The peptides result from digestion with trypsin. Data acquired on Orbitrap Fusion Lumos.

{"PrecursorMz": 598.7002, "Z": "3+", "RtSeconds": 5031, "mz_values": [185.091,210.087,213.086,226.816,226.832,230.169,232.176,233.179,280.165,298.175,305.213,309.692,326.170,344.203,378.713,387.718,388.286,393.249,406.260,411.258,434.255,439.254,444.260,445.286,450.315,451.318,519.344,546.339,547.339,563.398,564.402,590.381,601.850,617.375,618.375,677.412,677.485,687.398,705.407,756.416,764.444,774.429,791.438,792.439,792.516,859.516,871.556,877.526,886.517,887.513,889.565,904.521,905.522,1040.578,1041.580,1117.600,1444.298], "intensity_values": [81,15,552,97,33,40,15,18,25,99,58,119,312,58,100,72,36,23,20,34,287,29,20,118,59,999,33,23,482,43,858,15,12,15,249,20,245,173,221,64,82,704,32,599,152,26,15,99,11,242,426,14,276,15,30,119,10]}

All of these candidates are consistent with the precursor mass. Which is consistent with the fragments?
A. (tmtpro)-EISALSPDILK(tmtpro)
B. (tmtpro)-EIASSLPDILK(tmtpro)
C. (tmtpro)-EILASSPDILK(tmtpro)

B. Match counts for b and y ions: 11 for A, 13 for B and 10 for C.

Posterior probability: 99%
Matched peaks:
PD-CO internal	185.091
PD internal	213.086
SLP-H2O internal	280.165
SLP internal	298.175
intact tag	305.213
LPD internal	326.170
a1	406.260
b1	434.255
LPDI internal	439.254
y5^2+	445.286
y1	451.318
a2	519.344
b2	547.339
y2	564.402
a3	590.381
b3	618.375
a4	677.412
y3	677.485
b4-H2O	687.398
b4	705.407
a5	764.444
b5-H2O	774.429
b5	792.439
y4	792.516
y5-H2O	871.556
a6	877.526
b6-H2O	887.513
y5	889.565
b6	905.522
b8	1117.600